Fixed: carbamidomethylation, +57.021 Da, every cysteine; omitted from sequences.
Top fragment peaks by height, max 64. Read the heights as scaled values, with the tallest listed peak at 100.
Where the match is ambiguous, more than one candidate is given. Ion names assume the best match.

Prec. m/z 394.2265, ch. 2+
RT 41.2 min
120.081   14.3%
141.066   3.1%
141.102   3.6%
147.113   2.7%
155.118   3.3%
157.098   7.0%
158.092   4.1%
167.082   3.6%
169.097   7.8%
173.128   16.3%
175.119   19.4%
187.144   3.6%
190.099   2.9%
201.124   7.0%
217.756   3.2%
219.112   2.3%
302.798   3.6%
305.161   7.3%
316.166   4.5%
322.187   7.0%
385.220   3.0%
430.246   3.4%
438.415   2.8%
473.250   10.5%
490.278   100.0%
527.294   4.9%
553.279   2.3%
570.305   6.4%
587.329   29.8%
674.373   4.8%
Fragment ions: 175.119 y1 +R | 322.187 y2 +F | 490.278 y4 +PA | 587.329 y5 +P | 201.124 b2 +LS | 158.092 y1-NH3 | 305.161 y2-NH3 | 473.250 y4-NH3 | 570.305 y5-NH3 | 173.128 a2 | 385.220 prec-H2O 2+ | 141.102 int(PA-CO) | 169.097 int(PA) | 219.112 int(AF) | 316.166 int(PAF) | 120.081 immonium F
Top hit: LSPPAFR
P(correct): 0.99
Elemental formula: C37H58N10O9 | Error: -0.5 ppm | Share of listed intensity explained: 83% | Backbone bonds with an ion: 4 of 6 | Protein match: Phosphate acetyltransferase (pta, B4EZE0) | Order taken from the database: L1-S2, P4-A5

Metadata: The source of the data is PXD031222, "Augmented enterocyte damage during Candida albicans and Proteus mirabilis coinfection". The study's record names Candida albicans and Proteus mirabilis HI4320. Conditions of this sample: strain: HI4320; medium: KBM cell culture medium; treatment: none (unconditioned medium); time: 5 h. Enzymatic digestion was performed using trypsin. What were the spectra measured on? Q Exactive HF.